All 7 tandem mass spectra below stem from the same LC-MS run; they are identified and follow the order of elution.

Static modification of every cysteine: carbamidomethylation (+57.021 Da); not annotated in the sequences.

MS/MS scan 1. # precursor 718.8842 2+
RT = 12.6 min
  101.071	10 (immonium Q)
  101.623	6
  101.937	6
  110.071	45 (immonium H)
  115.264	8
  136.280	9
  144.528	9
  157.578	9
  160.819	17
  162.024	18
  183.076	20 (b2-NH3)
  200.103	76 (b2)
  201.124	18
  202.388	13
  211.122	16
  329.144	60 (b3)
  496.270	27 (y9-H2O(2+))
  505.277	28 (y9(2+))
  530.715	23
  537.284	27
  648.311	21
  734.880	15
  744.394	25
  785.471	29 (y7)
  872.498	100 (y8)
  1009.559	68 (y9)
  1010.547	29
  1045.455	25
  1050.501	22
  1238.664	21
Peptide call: AQEVHSTGINRPK
Match confidence: 0.90
Modified residues: none

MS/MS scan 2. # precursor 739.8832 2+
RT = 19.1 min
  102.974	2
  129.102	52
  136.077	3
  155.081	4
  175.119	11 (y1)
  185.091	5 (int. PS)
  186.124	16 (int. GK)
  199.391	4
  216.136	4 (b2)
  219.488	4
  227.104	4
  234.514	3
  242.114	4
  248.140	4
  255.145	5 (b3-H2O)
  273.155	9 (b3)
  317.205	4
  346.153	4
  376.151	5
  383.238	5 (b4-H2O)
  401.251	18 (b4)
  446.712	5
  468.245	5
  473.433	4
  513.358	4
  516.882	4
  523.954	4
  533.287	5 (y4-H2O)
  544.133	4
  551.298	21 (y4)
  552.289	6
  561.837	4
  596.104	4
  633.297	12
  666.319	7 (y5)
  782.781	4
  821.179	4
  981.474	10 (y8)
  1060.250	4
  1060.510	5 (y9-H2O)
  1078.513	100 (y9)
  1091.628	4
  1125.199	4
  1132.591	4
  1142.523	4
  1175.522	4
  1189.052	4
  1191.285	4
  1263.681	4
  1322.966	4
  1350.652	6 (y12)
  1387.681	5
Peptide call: KSGKPSVEDQFTR
Match confidence: 0.99
Modified residues: none

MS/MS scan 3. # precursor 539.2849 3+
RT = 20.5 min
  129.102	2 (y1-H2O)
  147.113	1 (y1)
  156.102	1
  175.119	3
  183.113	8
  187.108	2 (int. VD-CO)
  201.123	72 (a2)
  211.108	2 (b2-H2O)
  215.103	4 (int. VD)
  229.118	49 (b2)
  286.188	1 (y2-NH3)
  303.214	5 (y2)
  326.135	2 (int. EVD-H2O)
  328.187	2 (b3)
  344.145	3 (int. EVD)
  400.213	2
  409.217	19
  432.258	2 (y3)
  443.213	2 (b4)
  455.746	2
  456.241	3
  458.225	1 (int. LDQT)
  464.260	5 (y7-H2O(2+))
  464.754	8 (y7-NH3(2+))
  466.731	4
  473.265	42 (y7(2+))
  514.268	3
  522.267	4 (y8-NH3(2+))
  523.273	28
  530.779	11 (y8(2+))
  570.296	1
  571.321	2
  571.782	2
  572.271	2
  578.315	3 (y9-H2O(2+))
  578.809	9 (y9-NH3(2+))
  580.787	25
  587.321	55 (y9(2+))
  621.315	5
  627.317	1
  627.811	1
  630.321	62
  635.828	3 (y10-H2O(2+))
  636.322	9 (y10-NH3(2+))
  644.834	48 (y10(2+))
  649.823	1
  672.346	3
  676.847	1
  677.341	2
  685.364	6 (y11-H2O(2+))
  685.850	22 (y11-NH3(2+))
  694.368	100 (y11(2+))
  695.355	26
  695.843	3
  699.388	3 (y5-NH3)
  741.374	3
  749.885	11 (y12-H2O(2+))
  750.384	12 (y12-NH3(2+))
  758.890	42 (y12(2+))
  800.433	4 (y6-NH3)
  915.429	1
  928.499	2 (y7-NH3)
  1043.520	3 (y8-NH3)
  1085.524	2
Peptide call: VEVDLDQTQRERK
Match confidence: 0.99
Modified residues: none

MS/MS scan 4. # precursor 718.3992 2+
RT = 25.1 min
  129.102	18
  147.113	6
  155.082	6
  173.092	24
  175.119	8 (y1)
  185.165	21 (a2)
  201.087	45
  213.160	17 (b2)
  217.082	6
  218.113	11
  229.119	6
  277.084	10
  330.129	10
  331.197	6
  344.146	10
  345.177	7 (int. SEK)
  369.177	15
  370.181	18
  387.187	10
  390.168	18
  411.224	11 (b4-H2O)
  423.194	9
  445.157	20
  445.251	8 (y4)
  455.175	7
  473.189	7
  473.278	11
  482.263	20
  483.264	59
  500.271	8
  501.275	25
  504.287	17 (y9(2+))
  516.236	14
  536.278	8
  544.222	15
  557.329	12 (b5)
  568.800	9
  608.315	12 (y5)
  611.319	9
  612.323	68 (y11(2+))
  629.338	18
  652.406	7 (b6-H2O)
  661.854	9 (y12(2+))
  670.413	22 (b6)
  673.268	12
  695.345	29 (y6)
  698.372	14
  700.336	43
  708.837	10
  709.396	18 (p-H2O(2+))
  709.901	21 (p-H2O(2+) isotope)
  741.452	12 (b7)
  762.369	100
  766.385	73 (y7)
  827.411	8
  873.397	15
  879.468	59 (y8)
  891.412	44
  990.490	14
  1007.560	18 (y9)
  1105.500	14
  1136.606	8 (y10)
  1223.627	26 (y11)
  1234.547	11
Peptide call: LVSEKLASYQAAR
Match confidence: 0.99
Modified residues: none

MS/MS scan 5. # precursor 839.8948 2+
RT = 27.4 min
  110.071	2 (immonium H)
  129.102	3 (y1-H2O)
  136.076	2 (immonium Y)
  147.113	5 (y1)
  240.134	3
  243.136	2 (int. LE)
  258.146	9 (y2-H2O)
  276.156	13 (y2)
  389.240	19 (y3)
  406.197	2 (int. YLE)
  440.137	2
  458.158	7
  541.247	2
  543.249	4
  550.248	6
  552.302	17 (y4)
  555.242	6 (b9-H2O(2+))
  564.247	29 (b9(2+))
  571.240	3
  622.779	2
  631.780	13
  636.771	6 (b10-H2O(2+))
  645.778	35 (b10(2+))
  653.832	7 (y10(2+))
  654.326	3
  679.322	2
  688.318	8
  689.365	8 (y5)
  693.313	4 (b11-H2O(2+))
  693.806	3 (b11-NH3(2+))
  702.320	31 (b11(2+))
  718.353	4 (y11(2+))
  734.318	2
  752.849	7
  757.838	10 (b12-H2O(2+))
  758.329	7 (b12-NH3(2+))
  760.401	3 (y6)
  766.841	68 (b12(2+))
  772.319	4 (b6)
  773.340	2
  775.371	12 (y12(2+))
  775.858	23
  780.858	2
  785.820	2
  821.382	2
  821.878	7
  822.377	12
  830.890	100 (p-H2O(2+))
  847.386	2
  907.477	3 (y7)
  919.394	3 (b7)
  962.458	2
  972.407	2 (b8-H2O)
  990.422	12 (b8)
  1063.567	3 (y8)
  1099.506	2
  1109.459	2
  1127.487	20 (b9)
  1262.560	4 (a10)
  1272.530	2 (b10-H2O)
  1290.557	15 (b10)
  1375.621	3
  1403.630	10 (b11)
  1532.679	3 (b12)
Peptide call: ENENERFAHYLEK
Match confidence: 0.99
Modified residues: none

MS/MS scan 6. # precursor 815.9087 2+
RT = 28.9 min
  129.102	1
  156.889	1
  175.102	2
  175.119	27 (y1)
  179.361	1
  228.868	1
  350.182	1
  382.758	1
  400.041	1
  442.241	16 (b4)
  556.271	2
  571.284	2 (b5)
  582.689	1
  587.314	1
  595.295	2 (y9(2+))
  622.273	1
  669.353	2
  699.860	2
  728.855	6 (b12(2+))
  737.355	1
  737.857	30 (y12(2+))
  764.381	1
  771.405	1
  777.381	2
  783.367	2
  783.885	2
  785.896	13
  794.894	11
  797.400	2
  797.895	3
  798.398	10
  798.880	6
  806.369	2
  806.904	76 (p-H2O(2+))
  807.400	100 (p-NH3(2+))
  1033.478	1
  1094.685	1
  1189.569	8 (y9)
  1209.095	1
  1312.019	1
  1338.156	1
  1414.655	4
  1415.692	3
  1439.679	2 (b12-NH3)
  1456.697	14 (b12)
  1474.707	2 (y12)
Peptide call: RIGDEFNAYYARR
Match confidence: 0.90
Modified residues: none

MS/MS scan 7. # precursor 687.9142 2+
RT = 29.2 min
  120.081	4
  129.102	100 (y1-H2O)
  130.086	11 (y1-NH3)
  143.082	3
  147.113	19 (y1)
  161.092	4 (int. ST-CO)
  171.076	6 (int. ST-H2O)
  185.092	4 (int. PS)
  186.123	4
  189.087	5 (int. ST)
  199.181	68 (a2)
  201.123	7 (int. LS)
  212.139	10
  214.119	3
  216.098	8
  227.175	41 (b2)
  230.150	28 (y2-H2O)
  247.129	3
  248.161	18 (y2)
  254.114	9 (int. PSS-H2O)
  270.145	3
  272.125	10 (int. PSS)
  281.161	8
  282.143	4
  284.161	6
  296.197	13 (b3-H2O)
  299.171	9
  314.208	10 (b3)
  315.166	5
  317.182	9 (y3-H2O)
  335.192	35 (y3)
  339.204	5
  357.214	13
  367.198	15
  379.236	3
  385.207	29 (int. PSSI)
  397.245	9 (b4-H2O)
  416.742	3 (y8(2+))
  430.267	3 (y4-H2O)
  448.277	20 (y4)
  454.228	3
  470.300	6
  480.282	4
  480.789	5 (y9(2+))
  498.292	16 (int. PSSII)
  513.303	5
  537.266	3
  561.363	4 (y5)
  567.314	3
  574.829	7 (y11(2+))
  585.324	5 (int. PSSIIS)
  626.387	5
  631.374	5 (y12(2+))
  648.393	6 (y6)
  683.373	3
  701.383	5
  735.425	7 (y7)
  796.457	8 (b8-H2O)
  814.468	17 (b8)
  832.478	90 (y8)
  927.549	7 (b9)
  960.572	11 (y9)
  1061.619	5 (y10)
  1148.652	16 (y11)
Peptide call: LLSTKPSSIISTK
Match confidence: 0.99
Modified residues: none

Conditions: The sample: run type: standard. Fragmentation used: HCD. These are synthetic peptides, not a digest.